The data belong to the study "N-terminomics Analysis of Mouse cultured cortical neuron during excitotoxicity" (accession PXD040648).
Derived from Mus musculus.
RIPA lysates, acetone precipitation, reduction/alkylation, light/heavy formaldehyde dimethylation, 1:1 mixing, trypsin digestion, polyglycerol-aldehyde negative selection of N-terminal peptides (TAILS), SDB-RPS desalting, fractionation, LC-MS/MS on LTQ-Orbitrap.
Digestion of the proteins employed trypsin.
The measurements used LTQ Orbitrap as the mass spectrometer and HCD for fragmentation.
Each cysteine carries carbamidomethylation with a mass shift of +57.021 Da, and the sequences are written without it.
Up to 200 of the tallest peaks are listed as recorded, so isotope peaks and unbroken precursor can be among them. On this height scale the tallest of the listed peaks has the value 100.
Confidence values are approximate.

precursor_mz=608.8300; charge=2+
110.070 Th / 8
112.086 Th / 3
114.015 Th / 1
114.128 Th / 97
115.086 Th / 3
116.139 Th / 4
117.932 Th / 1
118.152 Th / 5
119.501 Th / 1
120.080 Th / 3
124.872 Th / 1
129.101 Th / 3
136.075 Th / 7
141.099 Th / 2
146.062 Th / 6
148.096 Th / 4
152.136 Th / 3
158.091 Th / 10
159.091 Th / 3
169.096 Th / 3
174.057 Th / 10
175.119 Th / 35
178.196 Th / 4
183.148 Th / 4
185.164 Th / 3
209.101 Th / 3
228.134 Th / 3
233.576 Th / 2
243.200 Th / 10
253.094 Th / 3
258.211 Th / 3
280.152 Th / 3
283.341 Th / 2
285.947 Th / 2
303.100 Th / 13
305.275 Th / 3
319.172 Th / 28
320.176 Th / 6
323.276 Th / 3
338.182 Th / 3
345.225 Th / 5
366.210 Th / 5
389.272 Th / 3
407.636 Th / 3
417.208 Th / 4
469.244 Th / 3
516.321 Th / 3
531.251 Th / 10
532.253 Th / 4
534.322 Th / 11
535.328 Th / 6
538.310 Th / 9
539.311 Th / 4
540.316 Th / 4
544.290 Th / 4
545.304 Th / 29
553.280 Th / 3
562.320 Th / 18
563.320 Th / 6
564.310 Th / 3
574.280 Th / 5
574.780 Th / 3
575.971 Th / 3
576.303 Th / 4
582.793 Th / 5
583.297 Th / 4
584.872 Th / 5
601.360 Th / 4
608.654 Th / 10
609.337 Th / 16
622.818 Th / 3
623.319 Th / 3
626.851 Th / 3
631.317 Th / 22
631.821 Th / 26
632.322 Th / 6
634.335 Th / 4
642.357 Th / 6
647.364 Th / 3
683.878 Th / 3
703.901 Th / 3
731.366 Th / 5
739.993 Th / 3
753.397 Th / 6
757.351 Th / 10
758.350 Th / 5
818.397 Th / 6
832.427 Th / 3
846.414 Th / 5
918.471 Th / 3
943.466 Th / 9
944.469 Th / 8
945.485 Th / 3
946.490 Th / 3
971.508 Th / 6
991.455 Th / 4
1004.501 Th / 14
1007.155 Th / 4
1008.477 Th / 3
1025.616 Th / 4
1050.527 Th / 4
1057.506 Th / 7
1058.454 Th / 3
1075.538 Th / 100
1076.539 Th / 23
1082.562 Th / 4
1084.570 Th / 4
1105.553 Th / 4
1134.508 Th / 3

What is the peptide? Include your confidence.
* (me2)-LASVSADAEVAR (high, 90%)

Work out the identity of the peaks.
y(11)	1075.538
a(1)	114.128
y(1)	175.119
y(5)	545.304
y(11) 13C	1076.539
y(10)	1004.501
y(1)-NH3	158.091
y(8)	818.397
b(10)	971.508
y(3)	345.225
y(7)	731.366
R-NH3 immonium	112.086
a(2)	185.164

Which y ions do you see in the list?
y1, y3, y5, y7, y8, y10 and y11.